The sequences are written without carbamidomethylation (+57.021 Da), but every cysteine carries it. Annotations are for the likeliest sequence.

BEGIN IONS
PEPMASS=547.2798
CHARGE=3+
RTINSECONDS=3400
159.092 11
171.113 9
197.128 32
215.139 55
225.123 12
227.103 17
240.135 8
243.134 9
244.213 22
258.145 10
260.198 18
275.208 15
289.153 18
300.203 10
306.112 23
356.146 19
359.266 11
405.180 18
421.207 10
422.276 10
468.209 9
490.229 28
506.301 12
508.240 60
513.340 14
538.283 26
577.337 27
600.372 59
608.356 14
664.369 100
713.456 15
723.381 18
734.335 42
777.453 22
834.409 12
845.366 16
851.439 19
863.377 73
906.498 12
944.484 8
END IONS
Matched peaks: y2 +IK (260.198) | y3 +V (359.266) | y4 +M[Oxidation] (506.301) | y5 +A (577.337) | y6 +S (664.369) | y7 +I (777.453) | y8 +E (906.498) | b2 +KE (258.145) | b3 +Y (421.207) | b4 +S (508.240) | b6 +PE (734.335) | b7 +E (863.377) | y5-CH4SO (513.340) | y6-CH4SO (600.372) | y7-CH4SO (713.456) | b2-H2O (240.135) | b4-H2O (490.229) | b7-H2O (845.366) | EI-CO internal (215.139) | EI-H2O internal (225.123) | PE internal (227.103) | EI internal (243.134) | SAM[Oxidation] internal (306.112) | PEE internal (356.146) | SAM[Oxidation]V internal (405.180)
Match: KEYSPEEISAM[Oxidation]VIK
Confidence: almost certain
Alternatives: none found
Modified residues: oxidation on M11; Elemental formula: C72H118N16O25S; Calculated mass: 1638.8175 Da; Backbone bonds with an ion: 10 of 13; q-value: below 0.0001; Source protein: Endoplasmic reticulum chaperone BIP (EHI_199590, C4M770); Location: 137-150; Taxon: Entamoeba histolytica; Precursor neutral mass: 1638.818 Da

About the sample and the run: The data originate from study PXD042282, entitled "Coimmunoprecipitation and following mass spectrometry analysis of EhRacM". Taxon: Entamoeba histolytica HM-1:IMSS. Sample details: strain: HM-1:IMSS; material: trophozoites; genotype: HA-EhRacM overexpression; treatment: DSP crosslinking; medium: BIS medium; extract: anti-HA co-immunoprecipitation eluate. Enzyme: trypsin. Acquisition was done on Orbitrap Fusion Lumos.